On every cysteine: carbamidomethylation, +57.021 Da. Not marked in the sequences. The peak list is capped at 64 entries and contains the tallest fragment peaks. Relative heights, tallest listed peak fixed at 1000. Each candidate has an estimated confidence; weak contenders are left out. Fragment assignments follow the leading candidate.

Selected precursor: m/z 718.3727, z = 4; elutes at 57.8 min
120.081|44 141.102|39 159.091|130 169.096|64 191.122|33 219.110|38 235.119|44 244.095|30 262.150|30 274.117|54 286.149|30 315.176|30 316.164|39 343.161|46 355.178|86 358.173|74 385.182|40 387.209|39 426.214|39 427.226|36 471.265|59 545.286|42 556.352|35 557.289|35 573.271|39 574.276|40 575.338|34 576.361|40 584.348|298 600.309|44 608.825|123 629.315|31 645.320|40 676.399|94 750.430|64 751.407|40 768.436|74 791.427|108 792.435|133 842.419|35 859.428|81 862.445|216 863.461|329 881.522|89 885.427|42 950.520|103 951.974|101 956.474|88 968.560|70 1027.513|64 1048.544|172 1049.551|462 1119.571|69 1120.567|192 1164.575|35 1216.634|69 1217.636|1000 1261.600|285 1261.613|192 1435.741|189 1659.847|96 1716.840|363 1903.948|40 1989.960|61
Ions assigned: 557.29 = y4, 885.43 = y7 +AQE, 956.47 = y8 +A, 1027.51 = y9 +A, 343.16 = y9^3+, 1164.58 = y10 +H, 1261.61 = y11 +P, 1659.85 = y15, 1716.84 = y16 +G, 951.97 = y17^2+ +W, 1989.96 = y18 +S, 358.17 = b3 +M[+15.9949]PI, 471.27 = b4 +L, 584.35 = b5 +I, 768.44 = b7 +PS, 881.52 = b8 +L, 968.56 = b9 +S, 316.16 = y2-17, 574.28 = y10-17^2+, 750.43 = b7-18, 950.52 = b9-18, 1217.64 = b23-17^2+, 556.35 = a5, 1435.74 = precursor^2+, 235.12 = int PH, 244.10 = int GGE, 274.12 = int SW, 387.21 = int LSW, 159.09 = Imm-W
Leading candidate: M[+15.9949]PILIPSLSWGGEVIPHAAAQEHSWK
P(correct): 0.99
PTMs: oxidation on M1
Calculated monoisotopic mass: 2869.4585 Da
Error: +1.1 ppm
Explained intensity: 52%
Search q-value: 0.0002
Observed mass: 2869.462 Da
Order not shown by the fragments: M1-I3, P6-S7, G12-I15, A20-E22, H23-K26

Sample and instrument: The proteins had been digested by trypsin.